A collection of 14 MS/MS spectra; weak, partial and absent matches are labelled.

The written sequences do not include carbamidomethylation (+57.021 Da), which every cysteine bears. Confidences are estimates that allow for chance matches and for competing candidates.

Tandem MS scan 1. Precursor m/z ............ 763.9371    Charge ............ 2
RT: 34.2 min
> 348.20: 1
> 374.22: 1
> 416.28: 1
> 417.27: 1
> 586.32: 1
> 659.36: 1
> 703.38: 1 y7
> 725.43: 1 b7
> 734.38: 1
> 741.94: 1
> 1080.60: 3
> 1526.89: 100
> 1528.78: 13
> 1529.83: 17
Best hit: SGRTPILVATDVAAR
Confidence in the match: 0.60

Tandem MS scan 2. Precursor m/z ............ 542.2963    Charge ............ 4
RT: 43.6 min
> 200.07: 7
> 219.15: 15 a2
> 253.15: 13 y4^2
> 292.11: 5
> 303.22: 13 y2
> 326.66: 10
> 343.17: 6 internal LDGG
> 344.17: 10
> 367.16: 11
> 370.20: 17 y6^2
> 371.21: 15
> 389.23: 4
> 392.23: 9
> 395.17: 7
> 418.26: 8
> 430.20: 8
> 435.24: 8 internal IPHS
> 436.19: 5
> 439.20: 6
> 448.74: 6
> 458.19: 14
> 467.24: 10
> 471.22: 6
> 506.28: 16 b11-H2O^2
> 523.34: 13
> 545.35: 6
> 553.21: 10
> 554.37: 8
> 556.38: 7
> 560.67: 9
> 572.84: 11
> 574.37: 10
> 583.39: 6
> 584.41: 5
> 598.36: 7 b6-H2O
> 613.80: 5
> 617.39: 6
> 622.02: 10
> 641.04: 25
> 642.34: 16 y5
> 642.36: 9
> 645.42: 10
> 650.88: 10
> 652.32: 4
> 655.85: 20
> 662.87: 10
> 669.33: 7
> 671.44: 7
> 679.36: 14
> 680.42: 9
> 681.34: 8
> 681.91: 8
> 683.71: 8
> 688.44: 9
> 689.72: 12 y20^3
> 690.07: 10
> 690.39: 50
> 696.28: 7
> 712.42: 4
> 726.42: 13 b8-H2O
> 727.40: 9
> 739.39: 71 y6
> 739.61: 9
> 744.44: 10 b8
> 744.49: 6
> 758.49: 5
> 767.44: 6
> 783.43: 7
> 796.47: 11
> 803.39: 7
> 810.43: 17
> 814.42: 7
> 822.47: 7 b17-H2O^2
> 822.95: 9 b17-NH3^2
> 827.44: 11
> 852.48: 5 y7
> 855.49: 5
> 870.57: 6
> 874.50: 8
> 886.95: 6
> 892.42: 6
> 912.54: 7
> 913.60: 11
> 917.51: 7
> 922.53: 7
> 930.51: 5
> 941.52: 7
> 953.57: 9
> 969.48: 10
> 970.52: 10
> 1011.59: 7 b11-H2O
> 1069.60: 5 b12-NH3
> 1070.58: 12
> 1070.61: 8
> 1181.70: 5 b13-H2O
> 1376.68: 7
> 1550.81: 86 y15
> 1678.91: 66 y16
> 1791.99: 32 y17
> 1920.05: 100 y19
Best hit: VFGALKGALDGGLDIPHSDKR
Confidence in the match: 0.90

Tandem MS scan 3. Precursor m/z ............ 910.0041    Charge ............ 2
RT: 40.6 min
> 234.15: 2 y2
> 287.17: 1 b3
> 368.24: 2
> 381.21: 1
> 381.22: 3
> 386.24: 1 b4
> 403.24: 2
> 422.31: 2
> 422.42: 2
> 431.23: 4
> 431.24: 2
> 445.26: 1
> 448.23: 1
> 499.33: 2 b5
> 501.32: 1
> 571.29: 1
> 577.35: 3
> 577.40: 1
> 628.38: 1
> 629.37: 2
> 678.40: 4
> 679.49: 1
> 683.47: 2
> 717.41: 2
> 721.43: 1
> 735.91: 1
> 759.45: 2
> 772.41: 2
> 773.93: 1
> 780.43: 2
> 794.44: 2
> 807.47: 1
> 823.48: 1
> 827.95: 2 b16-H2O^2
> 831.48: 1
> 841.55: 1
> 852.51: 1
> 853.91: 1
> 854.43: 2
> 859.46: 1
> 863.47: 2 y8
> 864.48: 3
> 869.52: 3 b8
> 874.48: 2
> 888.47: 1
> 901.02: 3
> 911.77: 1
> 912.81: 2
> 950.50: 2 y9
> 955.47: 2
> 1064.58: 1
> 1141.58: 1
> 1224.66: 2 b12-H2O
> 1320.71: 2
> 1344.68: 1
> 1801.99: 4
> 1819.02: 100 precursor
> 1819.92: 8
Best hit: ASKVLEQLSGQTPVFSK
Confidence in the match: 0.90

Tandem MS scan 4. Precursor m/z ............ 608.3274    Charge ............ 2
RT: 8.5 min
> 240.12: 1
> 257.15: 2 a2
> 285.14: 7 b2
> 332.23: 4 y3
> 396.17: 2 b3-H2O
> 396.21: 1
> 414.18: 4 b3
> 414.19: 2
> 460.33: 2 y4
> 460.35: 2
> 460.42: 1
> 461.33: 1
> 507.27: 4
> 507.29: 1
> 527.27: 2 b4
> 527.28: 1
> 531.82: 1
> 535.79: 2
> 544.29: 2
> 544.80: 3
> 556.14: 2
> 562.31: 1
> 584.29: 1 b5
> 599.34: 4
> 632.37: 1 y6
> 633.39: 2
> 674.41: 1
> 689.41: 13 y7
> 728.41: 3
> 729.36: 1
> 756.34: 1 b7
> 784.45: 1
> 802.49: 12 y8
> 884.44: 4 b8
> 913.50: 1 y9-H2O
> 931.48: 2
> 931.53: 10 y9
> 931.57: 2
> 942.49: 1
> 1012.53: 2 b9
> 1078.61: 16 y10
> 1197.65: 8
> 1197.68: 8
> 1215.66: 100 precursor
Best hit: HFEIGGDKKGK
Confidence in the match: 0.99

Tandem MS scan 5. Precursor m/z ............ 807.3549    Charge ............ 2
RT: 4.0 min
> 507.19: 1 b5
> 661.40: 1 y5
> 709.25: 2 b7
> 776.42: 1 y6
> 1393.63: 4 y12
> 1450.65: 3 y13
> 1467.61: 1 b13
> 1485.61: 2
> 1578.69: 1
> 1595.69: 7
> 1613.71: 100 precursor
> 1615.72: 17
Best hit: YGGNDSDEDEEKKK
Confidence in the match: 0.90

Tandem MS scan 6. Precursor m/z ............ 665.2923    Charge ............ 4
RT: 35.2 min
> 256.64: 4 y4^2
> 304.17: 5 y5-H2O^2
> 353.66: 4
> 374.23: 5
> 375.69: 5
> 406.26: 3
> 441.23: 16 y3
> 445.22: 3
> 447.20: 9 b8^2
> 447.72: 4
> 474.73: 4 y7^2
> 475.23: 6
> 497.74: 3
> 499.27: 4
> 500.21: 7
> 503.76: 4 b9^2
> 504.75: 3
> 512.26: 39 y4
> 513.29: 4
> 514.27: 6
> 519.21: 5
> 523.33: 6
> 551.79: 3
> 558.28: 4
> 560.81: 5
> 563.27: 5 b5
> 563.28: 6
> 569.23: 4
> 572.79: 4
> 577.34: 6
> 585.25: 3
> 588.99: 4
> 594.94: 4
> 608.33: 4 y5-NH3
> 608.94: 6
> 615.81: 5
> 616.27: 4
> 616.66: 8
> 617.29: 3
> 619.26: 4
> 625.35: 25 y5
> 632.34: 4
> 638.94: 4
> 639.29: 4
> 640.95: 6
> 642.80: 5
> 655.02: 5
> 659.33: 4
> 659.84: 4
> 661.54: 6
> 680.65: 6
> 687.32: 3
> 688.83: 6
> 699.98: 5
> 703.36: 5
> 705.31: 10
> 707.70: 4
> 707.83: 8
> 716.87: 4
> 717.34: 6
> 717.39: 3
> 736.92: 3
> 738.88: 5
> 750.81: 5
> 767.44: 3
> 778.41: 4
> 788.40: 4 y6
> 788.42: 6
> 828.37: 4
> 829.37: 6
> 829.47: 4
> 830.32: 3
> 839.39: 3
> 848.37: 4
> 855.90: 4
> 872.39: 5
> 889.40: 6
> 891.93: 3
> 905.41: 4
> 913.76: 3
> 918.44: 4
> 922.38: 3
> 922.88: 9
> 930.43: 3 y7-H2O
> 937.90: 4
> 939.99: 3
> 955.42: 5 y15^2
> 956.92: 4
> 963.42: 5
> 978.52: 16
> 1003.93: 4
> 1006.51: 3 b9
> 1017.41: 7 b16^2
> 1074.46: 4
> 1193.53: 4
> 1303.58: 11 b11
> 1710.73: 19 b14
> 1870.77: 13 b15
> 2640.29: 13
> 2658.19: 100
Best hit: HRGPDWSGLHCYEDCYLAHER
Confidence in the match: 0.99

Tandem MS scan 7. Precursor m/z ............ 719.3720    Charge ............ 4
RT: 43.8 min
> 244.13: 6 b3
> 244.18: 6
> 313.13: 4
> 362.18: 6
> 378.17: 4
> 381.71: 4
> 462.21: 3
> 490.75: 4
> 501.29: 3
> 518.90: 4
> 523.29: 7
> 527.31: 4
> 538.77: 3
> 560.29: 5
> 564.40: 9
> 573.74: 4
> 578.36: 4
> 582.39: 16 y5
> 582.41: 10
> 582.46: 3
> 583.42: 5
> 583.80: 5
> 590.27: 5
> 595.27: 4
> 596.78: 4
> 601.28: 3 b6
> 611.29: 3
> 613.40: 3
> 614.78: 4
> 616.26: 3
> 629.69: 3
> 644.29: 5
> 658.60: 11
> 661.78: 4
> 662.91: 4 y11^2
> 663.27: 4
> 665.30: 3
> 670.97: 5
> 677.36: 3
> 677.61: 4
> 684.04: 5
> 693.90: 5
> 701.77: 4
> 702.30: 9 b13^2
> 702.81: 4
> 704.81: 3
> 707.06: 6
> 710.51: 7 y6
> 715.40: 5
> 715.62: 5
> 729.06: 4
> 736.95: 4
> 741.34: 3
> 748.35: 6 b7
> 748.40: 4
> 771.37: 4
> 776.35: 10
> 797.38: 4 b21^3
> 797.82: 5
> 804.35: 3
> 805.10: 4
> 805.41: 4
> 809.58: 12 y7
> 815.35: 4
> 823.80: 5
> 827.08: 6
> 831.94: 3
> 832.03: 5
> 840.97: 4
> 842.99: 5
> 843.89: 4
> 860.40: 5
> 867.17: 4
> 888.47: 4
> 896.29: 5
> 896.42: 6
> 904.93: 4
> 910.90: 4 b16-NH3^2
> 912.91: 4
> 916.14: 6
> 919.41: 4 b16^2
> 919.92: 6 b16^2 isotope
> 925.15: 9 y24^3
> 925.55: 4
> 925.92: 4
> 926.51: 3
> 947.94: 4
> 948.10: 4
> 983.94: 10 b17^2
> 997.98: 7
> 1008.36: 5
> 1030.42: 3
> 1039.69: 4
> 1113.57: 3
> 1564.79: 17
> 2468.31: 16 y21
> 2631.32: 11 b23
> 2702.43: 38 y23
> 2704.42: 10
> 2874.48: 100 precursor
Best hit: TAAYGHFGRDDPDFTWEVVKPLKPK
Confidence in the match: 0.99

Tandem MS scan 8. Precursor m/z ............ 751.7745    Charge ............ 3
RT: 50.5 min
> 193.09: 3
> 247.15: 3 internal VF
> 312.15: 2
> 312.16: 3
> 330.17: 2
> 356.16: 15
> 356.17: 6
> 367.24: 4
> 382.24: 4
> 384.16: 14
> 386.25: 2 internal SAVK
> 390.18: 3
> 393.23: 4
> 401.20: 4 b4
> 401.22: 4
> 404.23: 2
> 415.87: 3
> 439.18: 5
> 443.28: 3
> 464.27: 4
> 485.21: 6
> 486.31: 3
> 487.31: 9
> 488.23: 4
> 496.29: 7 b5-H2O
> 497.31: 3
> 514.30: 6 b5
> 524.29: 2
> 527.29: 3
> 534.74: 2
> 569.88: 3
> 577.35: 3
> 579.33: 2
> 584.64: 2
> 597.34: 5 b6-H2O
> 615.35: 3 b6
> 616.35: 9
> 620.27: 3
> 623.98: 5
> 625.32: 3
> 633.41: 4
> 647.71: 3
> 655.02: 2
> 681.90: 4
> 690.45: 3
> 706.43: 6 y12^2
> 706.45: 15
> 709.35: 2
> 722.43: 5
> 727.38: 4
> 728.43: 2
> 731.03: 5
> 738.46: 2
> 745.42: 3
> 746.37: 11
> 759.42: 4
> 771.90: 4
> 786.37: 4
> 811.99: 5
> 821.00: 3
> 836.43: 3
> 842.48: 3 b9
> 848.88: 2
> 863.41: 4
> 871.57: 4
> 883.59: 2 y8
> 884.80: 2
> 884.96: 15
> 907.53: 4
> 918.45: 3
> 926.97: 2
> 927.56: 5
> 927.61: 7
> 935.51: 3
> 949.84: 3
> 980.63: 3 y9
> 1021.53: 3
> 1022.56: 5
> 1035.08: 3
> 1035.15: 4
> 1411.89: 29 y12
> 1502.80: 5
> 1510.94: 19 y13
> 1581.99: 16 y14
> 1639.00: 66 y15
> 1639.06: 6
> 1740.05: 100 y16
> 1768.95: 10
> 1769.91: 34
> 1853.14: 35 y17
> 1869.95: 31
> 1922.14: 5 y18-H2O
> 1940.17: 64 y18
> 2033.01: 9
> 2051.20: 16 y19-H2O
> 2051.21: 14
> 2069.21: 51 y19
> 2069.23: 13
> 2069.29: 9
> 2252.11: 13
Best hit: ALESLTGAVFQRPPLISAVKR
Confidence in the match: 0.90

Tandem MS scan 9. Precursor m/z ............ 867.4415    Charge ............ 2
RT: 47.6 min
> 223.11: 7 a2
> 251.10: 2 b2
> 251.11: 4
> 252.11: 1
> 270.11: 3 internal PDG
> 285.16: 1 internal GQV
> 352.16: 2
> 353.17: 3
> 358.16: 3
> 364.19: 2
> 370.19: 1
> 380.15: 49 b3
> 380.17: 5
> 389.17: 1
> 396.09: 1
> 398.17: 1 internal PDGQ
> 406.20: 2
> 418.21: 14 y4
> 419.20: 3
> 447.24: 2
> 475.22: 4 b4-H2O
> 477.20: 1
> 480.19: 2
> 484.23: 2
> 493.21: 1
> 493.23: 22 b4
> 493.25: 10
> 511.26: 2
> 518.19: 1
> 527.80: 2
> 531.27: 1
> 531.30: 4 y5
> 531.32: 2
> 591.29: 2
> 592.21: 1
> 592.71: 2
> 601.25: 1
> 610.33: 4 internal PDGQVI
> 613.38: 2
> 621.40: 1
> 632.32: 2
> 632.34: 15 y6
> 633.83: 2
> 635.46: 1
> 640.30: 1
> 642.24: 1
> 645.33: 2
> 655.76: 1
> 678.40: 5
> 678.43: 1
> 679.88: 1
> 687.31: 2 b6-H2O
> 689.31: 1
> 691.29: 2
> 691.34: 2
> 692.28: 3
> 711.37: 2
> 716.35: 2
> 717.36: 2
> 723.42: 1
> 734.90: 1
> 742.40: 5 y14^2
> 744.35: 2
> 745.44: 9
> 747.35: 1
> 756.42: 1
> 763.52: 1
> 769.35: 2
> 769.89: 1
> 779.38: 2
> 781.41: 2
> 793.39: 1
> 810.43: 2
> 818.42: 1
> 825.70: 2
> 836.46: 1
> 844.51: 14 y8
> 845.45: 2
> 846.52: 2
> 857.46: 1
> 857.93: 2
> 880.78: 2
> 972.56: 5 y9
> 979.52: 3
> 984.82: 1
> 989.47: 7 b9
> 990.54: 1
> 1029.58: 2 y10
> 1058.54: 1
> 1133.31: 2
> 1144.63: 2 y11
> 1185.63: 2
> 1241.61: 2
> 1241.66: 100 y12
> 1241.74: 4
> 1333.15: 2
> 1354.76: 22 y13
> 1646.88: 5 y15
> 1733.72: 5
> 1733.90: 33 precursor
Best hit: SYELPDGQVITIGGER
Confidence in the match: 0.99

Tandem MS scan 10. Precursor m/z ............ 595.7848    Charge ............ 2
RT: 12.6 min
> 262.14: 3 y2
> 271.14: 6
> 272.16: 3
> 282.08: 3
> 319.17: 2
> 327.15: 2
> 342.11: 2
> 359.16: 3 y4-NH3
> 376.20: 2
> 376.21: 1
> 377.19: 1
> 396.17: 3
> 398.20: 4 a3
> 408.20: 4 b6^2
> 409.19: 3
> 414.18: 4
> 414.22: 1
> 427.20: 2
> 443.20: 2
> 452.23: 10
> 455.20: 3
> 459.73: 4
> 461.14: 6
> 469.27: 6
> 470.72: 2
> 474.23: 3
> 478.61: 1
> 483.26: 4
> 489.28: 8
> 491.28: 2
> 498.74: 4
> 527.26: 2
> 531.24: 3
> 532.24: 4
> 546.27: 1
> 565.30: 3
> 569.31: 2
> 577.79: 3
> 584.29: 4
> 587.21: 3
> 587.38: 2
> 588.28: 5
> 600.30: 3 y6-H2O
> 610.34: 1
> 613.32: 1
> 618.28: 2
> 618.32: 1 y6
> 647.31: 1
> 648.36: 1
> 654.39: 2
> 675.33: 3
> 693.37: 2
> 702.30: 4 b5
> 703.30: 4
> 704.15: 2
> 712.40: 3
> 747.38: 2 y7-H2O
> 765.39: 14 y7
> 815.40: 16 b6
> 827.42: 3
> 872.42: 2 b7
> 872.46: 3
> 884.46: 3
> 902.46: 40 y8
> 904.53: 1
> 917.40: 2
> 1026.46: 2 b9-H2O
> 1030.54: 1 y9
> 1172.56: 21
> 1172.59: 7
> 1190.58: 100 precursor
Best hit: CKHFEIGGDK
Confidence in the match: 0.90

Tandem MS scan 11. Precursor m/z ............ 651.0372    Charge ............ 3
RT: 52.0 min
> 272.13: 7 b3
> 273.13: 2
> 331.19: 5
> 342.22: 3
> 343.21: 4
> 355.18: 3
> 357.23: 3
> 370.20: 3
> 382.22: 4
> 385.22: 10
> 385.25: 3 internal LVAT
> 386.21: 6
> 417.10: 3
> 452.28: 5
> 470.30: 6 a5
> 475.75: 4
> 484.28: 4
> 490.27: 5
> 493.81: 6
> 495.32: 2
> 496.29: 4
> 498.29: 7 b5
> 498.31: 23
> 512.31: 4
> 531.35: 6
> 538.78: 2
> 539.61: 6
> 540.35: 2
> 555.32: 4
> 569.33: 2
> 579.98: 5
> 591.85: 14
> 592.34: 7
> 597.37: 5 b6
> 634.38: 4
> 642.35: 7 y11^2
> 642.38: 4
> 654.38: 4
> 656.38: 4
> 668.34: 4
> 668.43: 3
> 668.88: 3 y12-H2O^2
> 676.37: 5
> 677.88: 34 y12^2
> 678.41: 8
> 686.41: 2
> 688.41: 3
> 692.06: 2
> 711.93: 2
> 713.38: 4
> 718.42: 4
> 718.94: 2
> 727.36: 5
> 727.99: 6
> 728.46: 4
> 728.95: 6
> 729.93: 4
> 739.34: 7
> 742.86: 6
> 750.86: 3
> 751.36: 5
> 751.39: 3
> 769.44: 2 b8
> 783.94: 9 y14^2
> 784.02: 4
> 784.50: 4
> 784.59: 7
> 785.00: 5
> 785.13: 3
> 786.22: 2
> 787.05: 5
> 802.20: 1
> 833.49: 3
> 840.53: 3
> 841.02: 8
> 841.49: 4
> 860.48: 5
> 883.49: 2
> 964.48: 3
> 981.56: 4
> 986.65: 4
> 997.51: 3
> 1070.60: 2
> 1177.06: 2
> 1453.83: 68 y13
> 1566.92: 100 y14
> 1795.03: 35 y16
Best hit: GVDILVATPGRLNDLLER
Confidence in the match: 0.90

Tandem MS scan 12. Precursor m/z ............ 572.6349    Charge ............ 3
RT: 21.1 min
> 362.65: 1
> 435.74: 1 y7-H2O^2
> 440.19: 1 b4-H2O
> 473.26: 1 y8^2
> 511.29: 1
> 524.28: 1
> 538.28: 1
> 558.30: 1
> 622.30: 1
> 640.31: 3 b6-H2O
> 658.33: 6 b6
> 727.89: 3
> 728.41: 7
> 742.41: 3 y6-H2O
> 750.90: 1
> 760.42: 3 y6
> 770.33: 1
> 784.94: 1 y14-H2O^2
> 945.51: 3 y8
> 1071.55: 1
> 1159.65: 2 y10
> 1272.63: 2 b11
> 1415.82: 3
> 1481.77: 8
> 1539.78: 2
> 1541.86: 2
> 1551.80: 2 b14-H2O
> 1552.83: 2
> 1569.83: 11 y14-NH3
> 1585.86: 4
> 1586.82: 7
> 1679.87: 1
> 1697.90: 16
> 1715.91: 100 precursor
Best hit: EGDRVTIGQCRPLSK
Confidence in the match: 0.90

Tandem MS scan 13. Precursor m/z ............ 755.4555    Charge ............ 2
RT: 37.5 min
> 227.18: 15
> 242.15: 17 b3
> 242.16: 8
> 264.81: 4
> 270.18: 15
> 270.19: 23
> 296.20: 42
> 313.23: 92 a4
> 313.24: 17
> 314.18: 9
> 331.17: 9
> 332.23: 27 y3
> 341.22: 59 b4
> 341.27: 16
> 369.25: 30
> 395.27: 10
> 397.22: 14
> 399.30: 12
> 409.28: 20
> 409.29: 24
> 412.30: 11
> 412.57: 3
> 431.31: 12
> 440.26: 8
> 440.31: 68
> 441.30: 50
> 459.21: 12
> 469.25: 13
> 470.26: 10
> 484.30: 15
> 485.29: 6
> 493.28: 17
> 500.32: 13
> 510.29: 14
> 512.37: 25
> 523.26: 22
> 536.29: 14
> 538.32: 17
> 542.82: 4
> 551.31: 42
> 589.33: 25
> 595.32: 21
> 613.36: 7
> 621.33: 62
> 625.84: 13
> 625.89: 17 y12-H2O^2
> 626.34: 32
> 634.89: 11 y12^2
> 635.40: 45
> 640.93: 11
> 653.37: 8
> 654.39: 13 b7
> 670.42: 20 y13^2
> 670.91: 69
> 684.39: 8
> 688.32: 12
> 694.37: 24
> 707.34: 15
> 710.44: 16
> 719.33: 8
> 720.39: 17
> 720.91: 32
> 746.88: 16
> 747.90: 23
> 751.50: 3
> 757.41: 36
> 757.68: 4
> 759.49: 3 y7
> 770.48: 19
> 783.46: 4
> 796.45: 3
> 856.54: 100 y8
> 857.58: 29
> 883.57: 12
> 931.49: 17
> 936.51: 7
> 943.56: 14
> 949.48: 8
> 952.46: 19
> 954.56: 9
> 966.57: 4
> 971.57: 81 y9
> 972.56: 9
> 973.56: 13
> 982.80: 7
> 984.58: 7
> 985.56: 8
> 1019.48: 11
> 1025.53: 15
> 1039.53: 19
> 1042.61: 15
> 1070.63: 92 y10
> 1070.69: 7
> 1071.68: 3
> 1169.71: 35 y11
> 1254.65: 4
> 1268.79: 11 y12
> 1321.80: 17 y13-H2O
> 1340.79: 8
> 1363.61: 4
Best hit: AVAVVVDPIQSVKGK
Confidence in the match: 0.90

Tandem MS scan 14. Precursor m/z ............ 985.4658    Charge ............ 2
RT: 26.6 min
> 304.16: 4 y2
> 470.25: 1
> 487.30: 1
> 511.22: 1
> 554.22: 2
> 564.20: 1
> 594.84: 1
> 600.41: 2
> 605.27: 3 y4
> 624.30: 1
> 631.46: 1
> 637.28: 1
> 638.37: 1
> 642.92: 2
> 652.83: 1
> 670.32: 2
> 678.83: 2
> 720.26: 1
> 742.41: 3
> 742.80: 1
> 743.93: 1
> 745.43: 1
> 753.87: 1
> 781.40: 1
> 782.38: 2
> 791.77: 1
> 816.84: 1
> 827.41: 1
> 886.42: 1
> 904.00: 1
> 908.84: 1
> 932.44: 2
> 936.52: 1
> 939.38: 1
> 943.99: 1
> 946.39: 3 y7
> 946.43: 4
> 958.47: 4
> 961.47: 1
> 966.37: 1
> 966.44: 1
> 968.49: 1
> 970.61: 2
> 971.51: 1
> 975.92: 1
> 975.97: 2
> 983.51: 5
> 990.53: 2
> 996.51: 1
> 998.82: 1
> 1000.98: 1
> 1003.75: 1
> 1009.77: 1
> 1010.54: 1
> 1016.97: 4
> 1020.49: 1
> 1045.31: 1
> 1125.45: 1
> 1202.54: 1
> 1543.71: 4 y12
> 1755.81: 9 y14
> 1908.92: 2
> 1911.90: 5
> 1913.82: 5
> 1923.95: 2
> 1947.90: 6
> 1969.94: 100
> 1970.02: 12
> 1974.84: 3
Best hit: TIPDPEDKKPEDWDER
Confidence in the match: 0.90

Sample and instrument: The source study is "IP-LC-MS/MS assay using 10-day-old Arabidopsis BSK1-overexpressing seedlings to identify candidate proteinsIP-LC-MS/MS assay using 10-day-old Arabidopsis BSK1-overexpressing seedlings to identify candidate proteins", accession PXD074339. The sample under study is from Arabidopsis thaliana. Experimental condition: material: seedlings; time: 10 days; extract: anti-GFP immunoprecipitation. The proteins underwent trypsin digestion. Spectra from timsTOF Pro, fragmentation method CID.